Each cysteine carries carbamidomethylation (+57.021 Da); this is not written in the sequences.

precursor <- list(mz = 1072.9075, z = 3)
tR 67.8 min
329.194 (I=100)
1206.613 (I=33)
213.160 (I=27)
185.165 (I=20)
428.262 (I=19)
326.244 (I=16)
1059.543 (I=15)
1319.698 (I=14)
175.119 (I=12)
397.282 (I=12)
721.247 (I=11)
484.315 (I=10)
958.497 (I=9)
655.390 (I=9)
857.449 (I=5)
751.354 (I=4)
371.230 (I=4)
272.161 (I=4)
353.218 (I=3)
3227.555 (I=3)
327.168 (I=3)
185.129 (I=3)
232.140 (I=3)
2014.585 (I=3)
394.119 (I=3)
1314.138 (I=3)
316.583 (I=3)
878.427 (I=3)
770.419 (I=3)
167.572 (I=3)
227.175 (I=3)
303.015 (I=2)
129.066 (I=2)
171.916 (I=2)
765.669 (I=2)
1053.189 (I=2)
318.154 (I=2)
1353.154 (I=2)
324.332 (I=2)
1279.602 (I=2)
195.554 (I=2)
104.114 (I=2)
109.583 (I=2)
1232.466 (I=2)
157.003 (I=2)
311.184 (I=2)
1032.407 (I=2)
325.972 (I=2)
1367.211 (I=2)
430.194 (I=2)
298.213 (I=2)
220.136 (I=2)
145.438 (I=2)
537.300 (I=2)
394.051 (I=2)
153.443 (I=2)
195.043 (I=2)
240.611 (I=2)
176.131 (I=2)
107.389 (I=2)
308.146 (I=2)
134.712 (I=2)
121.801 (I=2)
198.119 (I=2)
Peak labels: {"y1": 175.119, "y2": 232.140, "y3": 329.194, "y4": 428.262, "y6": 655.390, "y7": 770.419, "y8": 857.449, "y9": 958.497, "y10": 1059.543, "y11": 1206.613, "y12": 1319.698, "b2": 129.066, "y3-H2O": 311.184, "int LA": 185.129, "int VI-CO": 185.165, "int VI": 213.160, "int IL": 227.175, "int LAS": 272.161, "int ILA": 298.213, "int VIL": 326.244, "int VILA": 397.282, "int SDNL": 430.194}
Best hit: GAGTGKVILASPETSSAKQLIFTTSDNLVPGR as its M+1 isotope
Confidence: low, 45%
Competing matches: GAGTGKVILASPETSSAKQ(deam)LIFTTSDNLVPGR (low, 45%)
Protein: Nuclear receptor subfamily 2 group C member 2 (NR2C2, P49116); Protein positions: 58-89; Taxon: Homo sapiens; Precursor neutral mass: 3215.701 Da (M+1 peak)

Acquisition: The sample was prepared from Homo sapiens. The sample: strain: U2OS; material: cells; method: Q Exactive HF; fraction: F3. Note that fragmentation was by HCD.